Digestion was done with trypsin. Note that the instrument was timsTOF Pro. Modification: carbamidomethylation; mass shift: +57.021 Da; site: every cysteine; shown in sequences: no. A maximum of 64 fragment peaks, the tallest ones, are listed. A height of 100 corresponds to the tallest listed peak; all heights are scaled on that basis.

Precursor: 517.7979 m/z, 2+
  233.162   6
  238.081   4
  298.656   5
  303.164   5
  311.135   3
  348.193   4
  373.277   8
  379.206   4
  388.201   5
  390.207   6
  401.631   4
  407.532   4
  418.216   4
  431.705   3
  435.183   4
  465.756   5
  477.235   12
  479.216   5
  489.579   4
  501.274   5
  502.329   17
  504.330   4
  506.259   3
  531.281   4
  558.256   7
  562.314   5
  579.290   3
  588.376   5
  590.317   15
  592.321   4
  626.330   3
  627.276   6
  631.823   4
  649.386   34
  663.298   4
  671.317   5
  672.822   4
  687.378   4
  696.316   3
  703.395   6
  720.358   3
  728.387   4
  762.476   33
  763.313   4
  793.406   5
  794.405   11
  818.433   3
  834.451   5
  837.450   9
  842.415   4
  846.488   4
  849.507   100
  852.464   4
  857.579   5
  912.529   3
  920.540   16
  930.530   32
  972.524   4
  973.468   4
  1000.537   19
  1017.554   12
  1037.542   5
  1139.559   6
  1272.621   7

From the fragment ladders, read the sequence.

The 2+ precursor at m/z 517.7979 corresponds to a neutral mass of 1033.581 Da.

We read the y series from the C-terminus, starting from water plus a proton (19.018):
y 373.277: +354.259 = a gap, left open
y 502.329: +129.052 = E
y 649.386: +147.057 = F
y 762.476: +113.090 = L/I
y 849.507: +87.031 = S
y 920.540: +71.033 = A
From the final y ion to the whole peptide (MH+): 114.05 = N

So far the sequence reads NASLFE(354.259 Da), with masses in place of the unread parts. I and L are not distinguished.

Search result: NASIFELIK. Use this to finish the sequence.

The gap of 354.259 is LIK, calculated 354.263.
Calculated mass 1033.581 Da; observed 1033.581 Da.

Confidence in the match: 0.99
Marked peaks:
mz,ion
373.277,y3 +LIK
502.329,y4 +E
649.386,y5 +F
762.476,y6 +I
849.507,y7 +S
920.540,y8 +A
348.193,int SIF
477.235,int SIFE